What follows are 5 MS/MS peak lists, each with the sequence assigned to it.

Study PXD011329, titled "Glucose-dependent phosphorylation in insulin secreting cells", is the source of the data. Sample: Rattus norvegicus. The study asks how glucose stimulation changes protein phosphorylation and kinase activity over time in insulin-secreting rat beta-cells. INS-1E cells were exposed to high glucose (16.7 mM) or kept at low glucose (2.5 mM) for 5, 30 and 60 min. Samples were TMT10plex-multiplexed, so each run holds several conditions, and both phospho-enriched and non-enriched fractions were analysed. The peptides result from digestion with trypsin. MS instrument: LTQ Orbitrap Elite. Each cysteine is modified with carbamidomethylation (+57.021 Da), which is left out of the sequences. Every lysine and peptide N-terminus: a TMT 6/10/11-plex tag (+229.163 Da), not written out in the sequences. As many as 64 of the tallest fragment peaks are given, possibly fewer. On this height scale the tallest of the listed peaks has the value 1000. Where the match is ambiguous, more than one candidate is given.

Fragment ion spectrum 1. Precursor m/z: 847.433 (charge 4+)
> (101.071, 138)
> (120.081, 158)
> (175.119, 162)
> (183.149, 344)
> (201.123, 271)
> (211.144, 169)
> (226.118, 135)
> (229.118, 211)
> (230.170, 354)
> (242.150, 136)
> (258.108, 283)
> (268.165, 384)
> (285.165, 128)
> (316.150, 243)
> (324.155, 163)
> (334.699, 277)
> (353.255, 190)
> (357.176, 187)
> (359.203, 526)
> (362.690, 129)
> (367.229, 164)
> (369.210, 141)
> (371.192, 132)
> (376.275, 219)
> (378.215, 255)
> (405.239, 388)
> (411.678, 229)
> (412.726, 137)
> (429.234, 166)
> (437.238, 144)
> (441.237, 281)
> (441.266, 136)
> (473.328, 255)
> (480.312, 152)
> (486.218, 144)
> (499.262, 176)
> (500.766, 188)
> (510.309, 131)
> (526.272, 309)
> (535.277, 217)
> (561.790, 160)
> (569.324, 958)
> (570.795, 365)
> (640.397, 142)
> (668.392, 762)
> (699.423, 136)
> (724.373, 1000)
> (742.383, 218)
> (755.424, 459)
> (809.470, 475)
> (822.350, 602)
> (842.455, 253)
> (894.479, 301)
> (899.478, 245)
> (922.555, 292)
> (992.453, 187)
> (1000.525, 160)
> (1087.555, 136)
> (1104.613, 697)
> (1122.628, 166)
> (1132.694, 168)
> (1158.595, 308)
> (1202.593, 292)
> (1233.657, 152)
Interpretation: GPGQVSSGTSALSLDLQEVEPLGLPQAS(ph)PSR (confidence 0.99)
Modified residues: phosphorylation on S28
Peak annotations:
> (101.071, 138) <Imm-Q>
> (120.081, 158) <?>
> (175.119, 162) <y1>
> (183.149, 344) <PL-CO internal>
> (201.123, 271) <LS internal>
> (211.144, 169) <PL internal>
> (226.118, 135) <PQ internal>
> (229.118, 211) <LD internal>
> (230.170, 354) <whole tag>
> (242.150, 136) <LQ internal>
> (258.108, 283) <QE internal>
> (268.165, 384) <PLG internal>
> (285.165, 128) <?>
> (316.150, 243) <SLD internal>
> (324.155, 163) <?>
> (334.699, 277) <?>
> (353.255, 190) <?>
> (357.176, 187) <DLQ internal>
> (359.203, 526) <y3>
> (362.690, 129) <y7-H3PO4²⁺>
> (367.229, 164) <?>
> (369.210, 141) <?>
> (371.192, 132) <LQE internal>
> (376.275, 219) <?>
> (378.215, 255) <?>
> (405.239, 388) <?>
> (411.678, 229) <y7²⁺>
> (412.726, 137) <?>
> (429.234, 166) <LSLD internal>
> (437.238, 144) <?>
> (441.237, 281) <?>
> (441.266, 136) <b3>
> (473.328, 255) <?>
> (480.312, 152) <?>
> (486.218, 144) <DLQE internal>
> (499.262, 176) <y5-H3PO4>
> (500.766, 188) <?>
> (510.309, 131) <?>
> (526.272, 309) <?>
> (535.277, 217) <?>
> (561.790, 160) <?>
> (569.324, 958) <b4>
> (570.795, 365) <?>
> (640.397, 142) <a5>
> (668.392, 762) <b5>
> (699.423, 136) <?>
> (724.373, 1000) <y7-H3PO4>
> (742.383, 218) <?>
> (755.424, 459) <b6>
> (809.470, 475) <?>
> (822.350, 602) <y7>
> (842.455, 253) <b7>
> (894.479, 301) <y9-H3PO4>
> (899.478, 245) <b8>
> (922.555, 292) <?>
> (992.453, 187) <y9>
> (1000.525, 160) <b9>
> (1087.555, 136) <b10>
> (1104.613, 697) <y11-H3PO4>
> (1122.628, 166) <?>
> (1132.694, 168) <?>
> (1158.595, 308) <b11>
> (1202.593, 292) <y11>
> (1233.657, 152) <y12-H3PO4>

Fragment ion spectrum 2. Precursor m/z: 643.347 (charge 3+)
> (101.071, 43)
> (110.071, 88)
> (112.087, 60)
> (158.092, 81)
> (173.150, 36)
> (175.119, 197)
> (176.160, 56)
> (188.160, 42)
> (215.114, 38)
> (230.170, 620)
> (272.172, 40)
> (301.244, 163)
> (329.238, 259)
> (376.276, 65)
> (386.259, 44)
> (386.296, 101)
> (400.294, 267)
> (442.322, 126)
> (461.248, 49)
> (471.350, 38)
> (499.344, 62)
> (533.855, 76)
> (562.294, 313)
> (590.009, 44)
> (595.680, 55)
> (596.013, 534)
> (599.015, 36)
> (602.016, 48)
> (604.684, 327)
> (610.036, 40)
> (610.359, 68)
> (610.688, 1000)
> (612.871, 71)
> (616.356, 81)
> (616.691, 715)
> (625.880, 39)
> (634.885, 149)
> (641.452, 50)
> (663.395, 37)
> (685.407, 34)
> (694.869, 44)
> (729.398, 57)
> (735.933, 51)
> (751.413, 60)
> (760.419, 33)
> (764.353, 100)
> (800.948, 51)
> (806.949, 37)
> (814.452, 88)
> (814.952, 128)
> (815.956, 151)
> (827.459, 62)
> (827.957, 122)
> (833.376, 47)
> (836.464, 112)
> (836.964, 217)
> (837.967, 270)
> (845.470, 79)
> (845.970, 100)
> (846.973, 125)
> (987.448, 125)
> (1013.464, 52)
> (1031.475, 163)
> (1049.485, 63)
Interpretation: VIKPTS(ph)SDTTQGR (confidence 0.98)
Modified residues: phosphorylation on S6
Peak annotations:
> (101.071, 43) <Imm-Q>
> (110.071, 88) <?>
> (112.087, 60) <Imm-R-NH3>
> (158.092, 81) <y1-NH3>
> (173.150, 36) <?>
> (175.119, 197) <y1>
> (176.160, 56) <?>
> (188.160, 42) <?>
> (215.114, 38) <y2-NH3>
> (230.170, 620) <whole tag>
> (272.172, 40) <?>
> (301.244, 163) <a1>
> (329.238, 259) <b1>
> (376.276, 65) <?>
> (386.259, 44) <?>
> (386.296, 101) <?>
> (400.294, 267) <b3²⁺>
> (442.322, 126) <b2>
> (461.248, 49) <y4>
> (471.350, 38) <?>
> (499.344, 62) <b5²⁺>
> (533.855, 76) <b6-H3PO4²⁺>
> (562.294, 313) <y5>
> (590.009, 44) <?>
> (595.680, 55) <?>
> (596.013, 534) <?>
> (599.015, 36) <?>
> (602.016, 48) <?>
> (604.684, 327) <?>
> (610.036, 40) <?>
> (610.359, 68) <?>
> (610.688, 1000) <p-H3PO4³⁺>
> (612.871, 71) <?>
> (616.356, 81) <?>
> (616.691, 715) <?>
> (625.880, 39) <?>
> (634.885, 149) <b8-H3PO4²⁺>
> (641.452, 50) <?>
> (663.395, 37) <?>
> (685.407, 34) <b9-H3PO4²⁺>
> (694.869, 44) <y11-H3PO4²⁺>
> (729.398, 57) <?>
> (735.933, 51) <b10-H3PO4²⁺>
> (751.413, 60) <y12-H3PO4²⁺>
> (760.419, 33) <?>
> (764.353, 100) <y7>
> (800.948, 51) <?>
> (806.949, 37) <?>
> (814.452, 88) <?>
> (814.952, 128) <?>
> (815.956, 151) <?>
> (827.459, 62) <?>
> (827.957, 122) <?>
> (833.376, 47) <y8-H3PO4>
> (836.464, 112) <?>
> (836.964, 217) <?>
> (837.967, 270) <?>
> (845.470, 79) <?>
> (845.970, 100) <?>
> (846.973, 125) <?>
> (987.448, 125) <?>
> (1013.464, 52) <?>
> (1031.475, 163) <y10-H3PO4>
> (1049.485, 63) <?>

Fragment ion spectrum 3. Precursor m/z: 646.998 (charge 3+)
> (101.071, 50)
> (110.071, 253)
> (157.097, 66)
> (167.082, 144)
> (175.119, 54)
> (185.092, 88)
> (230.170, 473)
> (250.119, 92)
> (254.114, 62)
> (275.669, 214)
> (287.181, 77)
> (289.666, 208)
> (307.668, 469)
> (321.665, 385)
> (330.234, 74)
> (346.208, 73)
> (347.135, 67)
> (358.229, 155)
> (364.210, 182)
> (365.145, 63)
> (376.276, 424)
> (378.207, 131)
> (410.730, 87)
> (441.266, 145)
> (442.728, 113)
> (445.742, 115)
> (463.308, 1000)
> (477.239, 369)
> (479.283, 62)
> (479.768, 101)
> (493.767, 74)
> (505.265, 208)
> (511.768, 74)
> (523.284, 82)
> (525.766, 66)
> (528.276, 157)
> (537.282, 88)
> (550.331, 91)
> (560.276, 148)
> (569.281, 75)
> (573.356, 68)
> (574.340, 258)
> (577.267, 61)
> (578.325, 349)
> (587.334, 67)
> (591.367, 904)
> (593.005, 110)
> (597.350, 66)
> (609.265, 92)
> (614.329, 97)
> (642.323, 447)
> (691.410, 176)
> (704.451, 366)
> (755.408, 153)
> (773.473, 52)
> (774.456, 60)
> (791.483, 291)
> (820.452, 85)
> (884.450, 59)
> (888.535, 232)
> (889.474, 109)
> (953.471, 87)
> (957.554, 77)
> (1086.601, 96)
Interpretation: QM(ox)HLES(ph)PSLQSK (confidence 0.99)
Modified residues: oxidation on M2 and phosphorylation on S6
Peak annotations:
> (101.071, 50) <Imm-Q>
> (110.071, 253) <Imm-H>
> (157.097, 66) <PS-CO internal>
> (167.082, 144) <PS-H2O internal>
> (175.119, 54) <?>
> (185.092, 88) <PS internal>
> (230.170, 473) <whole tag>
> (250.119, 92) <?>
> (254.114, 62) <?>
> (275.669, 214) <?>
> (287.181, 77) <y3-H2O²⁺>
> (289.666, 208) <?>
> (307.668, 469) <?>
> (321.665, 385) <b3²⁺>
> (330.234, 74) <a1>
> (346.208, 73) <?>
> (347.135, 67) <?>
> (358.229, 155) <b1>
> (364.210, 182) <?>
> (365.145, 63) <?>
> (376.276, 424) <y1>
> (378.207, 131) <b4²⁺>
> (410.730, 87) <?>
> (441.266, 145) <b2-CH4SO>
> (442.728, 113) <b5²⁺>
> (445.742, 115) <?>
> (463.308, 1000) <y2>
> (477.239, 369) <b6-H3PO4²⁺>
> (479.283, 62) <y7-H3PO4²⁺>
> (479.768, 101) <?>
> (493.767, 74) <?>
> (505.265, 208) <b2>
> (511.768, 74) <?>
> (523.284, 82) <?>
> (525.766, 66) <b7-H3PO4²⁺>
> (528.276, 157) <?>
> (537.282, 88) <?>
> (550.331, 91) <?>
> (560.276, 148) <?>
> (569.281, 75) <b8-H3PO4²⁺>
> (573.356, 68) <y3-H2O>
> (574.340, 258) <y3-NH3>
> (577.267, 61) <?>
> (578.325, 349) <b3-CH4SO>
> (587.334, 67) <?>
> (591.367, 904) <y3>
> (593.005, 110) <?>
> (597.350, 66) <?>
> (609.265, 92) <b8-H2O²⁺>
> (614.329, 97) <?>
> (642.323, 447) <b3>
> (691.410, 176) <b4-CH4SO>
> (704.451, 366) <y4>
> (755.408, 153) <b4>
> (773.473, 52) <y5-H2O>
> (774.456, 60) <y5-NH3>
> (791.483, 291) <y5>
> (820.452, 85) <b5-CH4SO>
> (884.450, 59) <b5>
> (888.535, 232) <y6>
> (889.474, 109) <?>
> (953.471, 87) <b6-H3PO4>
> (957.554, 77) <y7-H3PO4>
> (1086.601, 96) <y8-H3PO4>

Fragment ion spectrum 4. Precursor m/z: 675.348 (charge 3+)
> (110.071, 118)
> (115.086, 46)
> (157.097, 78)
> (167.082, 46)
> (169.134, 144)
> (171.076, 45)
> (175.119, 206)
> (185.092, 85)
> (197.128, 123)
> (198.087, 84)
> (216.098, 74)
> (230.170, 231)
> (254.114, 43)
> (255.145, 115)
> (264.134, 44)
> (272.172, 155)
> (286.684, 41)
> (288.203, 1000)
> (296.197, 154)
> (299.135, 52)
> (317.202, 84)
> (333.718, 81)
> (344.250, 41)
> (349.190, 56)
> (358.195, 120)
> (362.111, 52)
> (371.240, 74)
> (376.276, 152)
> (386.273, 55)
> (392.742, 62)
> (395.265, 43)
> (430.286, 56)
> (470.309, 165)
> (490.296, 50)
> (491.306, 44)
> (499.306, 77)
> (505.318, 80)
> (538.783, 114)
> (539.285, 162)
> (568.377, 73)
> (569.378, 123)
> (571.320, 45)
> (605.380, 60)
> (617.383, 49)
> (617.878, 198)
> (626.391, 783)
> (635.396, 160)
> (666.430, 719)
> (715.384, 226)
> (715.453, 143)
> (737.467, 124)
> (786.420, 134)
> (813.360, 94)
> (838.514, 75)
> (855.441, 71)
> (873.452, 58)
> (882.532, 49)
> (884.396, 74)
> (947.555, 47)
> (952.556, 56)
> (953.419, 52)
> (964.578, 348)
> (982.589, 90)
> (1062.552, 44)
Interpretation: SLS(ph)TDASTNTAPVVVPR (confidence 0.85); else SLST(ph)DASTNTAPVVVPR (confidence 0.10)
Same sequence; the site is what is uncertain.
Modified residues: phosphorylation on S3
Peak annotations, assuming the first:
> (110.071, 118) <?>
> (115.086, 46) <?>
> (157.097, 78) <?>
> (167.082, 46) <?>
> (169.134, 144) <?>
> (171.076, 45) <?>
> (175.119, 206) <y1>
> (185.092, 85) <?>
> (197.128, 123) <?>
> (198.087, 84) <?>
> (216.098, 74) <?>
> (230.170, 231) <whole tag>
> (254.114, 43) <?>
> (255.145, 115) <y2-NH3>
> (264.134, 44) <?>
> (272.172, 155) <y2>
> (286.684, 41) <?>
> (288.203, 1000) <?>
> (296.197, 154) <PVV internal>
> (299.135, 52) <?>
> (317.202, 84) <b1>
> (333.718, 81) <y6²⁺>
> (344.250, 41) <?>
> (349.190, 56) <?>
> (358.195, 120) <?>
> (362.111, 52) <?>
> (371.240, 74) <y3>
> (376.276, 152) <?>
> (386.273, 55) <?>
> (392.742, 62) <?>
> (395.265, 43) <PVVV internal>
> (430.286, 56) <b2>
> (470.309, 165) <y4>
> (490.296, 50) <?>
> (491.306, 44) <?>
> (499.306, 77) <b3-H3PO4>
> (505.318, 80) <?>
> (538.783, 114) <?>
> (539.285, 162) <?>
> (568.377, 73) <?>
> (569.378, 123) <y5>
> (571.320, 45) <?>
> (605.380, 60) <?>
> (617.383, 49) <?>
> (617.878, 198) <?>
> (626.391, 783) <?>
> (635.396, 160) <?>
> (666.430, 719) <y6>
> (715.384, 226) <b5-H3PO4>
> (715.453, 143) <?>
> (737.467, 124) <y7>
> (786.420, 134) <b6-H3PO4>
> (813.360, 94) <b5>
> (838.514, 75) <y8>
> (855.441, 71) <?>
> (873.452, 58) <b7-H3PO4>
> (882.532, 49) <?>
> (884.396, 74) <b6>
> (947.555, 47) <?>
> (952.556, 56) <y9>
> (953.419, 52) <b7-H2O>
> (964.578, 348) <?>
> (982.589, 90) <?>
> (1062.552, 44) <?>

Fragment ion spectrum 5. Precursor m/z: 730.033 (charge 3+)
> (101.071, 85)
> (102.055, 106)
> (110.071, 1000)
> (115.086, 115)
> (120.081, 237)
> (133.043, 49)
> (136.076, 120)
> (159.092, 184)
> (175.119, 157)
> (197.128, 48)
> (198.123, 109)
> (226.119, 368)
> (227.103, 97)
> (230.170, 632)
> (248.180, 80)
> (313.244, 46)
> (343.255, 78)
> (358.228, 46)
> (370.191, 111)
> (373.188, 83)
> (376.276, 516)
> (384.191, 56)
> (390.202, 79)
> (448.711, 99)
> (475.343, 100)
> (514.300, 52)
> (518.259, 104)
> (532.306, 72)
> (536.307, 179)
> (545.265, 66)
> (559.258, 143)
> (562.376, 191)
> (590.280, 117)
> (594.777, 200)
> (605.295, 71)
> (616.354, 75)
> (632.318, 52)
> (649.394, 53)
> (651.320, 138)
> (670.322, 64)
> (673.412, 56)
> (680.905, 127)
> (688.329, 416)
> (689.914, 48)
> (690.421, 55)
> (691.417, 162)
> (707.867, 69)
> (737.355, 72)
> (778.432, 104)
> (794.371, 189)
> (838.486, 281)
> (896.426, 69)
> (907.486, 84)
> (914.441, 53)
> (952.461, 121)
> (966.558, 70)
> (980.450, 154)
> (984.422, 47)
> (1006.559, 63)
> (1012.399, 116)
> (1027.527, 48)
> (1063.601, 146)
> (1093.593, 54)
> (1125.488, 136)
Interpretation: GACST(ph)PELPQFESVK (confidence 0.95)
Modified residues: phosphorylation on T5
Peak annotations:
> (101.071, 85) <Imm-Q>
> (102.055, 106) <Imm-E>
> (110.071, 1000) <?>
> (115.086, 115) <?>
> (120.081, 237) <Imm-F>
> (133.043, 49) <Imm-C(cam)>
> (136.076, 120) <?>
> (159.092, 184) <?>
> (175.119, 157) <?>
> (197.128, 48) <?>
> (198.123, 109) <?>
> (226.119, 368) <?>
> (227.103, 97) <?>
> (230.170, 632) <whole tag>
> (248.180, 80) <?>
> (313.244, 46) <?>
> (343.255, 78) <?>
> (358.228, 46) <b2>
> (370.191, 111) <?>
> (373.188, 83) <PQF internal>
> (376.276, 516) <y1>
> (384.191, 56) <?>
> (390.202, 79) <?>
> (448.711, 99) <?>
> (475.343, 100) <y2>
> (514.300, 52) <?>
> (518.259, 104) <b3>
> (532.306, 72) <y7²⁺>
> (536.307, 179) <?>
> (545.265, 66) <?>
> (559.258, 143) <?>
> (562.376, 191) <y3>
> (590.280, 117) <?>
> (594.777, 200) <?>
> (605.295, 71) <b4>
> (616.354, 75) <?>
> (632.318, 52) <?>
> (649.394, 53) <?>
> (651.320, 138) <?>
> (670.322, 64) <?>
> (673.412, 56) <y4-H2O>
> (680.905, 127) <?>
> (688.329, 416) <b5-H3PO4>
> (689.914, 48) <?>
> (690.421, 55) <?>
> (691.417, 162) <y4>
> (707.867, 69) <?>
> (737.355, 72) <?>
> (778.432, 104) <?>
> (794.371, 189) <?>
> (838.486, 281) <y5>
> (896.426, 69) <?>
> (907.486, 84) <?>
> (914.441, 53) <?>
> (952.461, 121) <?>
> (966.558, 70) <?>
> (980.450, 154) <?>
> (984.422, 47) <?>
> (1006.559, 63) <?>
> (1012.399, 116) <b7>
> (1027.527, 48) <?>
> (1063.601, 146) <y7>
> (1093.593, 54) <?>
> (1125.488, 136) <b8>